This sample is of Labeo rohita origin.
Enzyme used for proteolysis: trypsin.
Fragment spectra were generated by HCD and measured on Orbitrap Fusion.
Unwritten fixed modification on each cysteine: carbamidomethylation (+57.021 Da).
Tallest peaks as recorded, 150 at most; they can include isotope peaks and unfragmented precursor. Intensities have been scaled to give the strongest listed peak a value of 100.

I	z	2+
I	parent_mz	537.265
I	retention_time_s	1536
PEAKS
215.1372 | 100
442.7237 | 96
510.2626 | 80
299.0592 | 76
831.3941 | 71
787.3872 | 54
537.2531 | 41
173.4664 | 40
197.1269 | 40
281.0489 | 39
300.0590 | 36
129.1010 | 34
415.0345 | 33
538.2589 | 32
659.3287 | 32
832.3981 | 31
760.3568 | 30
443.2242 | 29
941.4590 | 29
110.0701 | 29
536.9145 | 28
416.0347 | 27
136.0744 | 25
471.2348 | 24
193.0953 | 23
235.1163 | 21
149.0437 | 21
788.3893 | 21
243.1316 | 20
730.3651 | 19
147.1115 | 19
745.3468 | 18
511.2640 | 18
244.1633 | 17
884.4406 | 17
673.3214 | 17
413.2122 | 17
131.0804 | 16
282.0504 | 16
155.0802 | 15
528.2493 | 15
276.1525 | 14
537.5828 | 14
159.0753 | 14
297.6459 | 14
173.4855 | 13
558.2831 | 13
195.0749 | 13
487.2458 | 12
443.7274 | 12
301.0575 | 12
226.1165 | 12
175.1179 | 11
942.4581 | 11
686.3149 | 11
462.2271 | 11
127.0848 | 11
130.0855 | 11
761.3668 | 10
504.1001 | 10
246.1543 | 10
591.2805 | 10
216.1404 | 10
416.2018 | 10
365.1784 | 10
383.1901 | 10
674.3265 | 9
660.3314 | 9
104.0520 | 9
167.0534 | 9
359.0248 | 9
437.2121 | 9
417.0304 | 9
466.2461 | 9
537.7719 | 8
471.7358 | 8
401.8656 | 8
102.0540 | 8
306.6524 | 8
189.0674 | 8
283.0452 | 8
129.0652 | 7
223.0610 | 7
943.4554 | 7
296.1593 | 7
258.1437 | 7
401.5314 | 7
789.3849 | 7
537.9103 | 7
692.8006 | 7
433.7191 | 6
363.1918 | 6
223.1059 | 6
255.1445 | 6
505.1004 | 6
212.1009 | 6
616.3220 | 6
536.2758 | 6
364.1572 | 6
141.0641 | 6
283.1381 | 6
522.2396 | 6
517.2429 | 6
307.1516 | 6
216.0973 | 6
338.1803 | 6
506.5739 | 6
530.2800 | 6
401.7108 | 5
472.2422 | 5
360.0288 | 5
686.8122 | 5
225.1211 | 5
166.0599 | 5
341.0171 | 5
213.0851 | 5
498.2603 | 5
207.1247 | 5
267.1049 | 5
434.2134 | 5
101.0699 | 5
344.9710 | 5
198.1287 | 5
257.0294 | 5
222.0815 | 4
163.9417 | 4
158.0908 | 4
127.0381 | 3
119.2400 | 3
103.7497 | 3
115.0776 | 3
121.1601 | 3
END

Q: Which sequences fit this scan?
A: EIASYPHEK
Confidence: 0.99

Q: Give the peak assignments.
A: 215.1372 a2; 510.2626 y4; 831.3941 y7; 129.1010 y1-H2O; 832.3981 y7 isotope; 760.3568 y6; 110.0701 immonium H; 136.0744 immonium Y; 243.1316 b2; 147.1115 y1; 511.2640 y4 isotope; 673.3214 y5; 413.2122 y3; 276.1525 y2; 130.0855 y1-NH3; 761.3668 y6 isotope; 216.1404 a2 isotope; 416.2018 y7(2+); 383.1901 b4-H2O; 674.3265 y5 isotope; 102.0540 a1; 296.1593 b3-H2O; 258.1437 y2-H2O; 364.1572 internal PHE; 225.1211 b2-H2O

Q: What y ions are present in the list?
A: y1, y2, y3, y4, y5, y6 and y7.

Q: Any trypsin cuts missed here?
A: None were missed.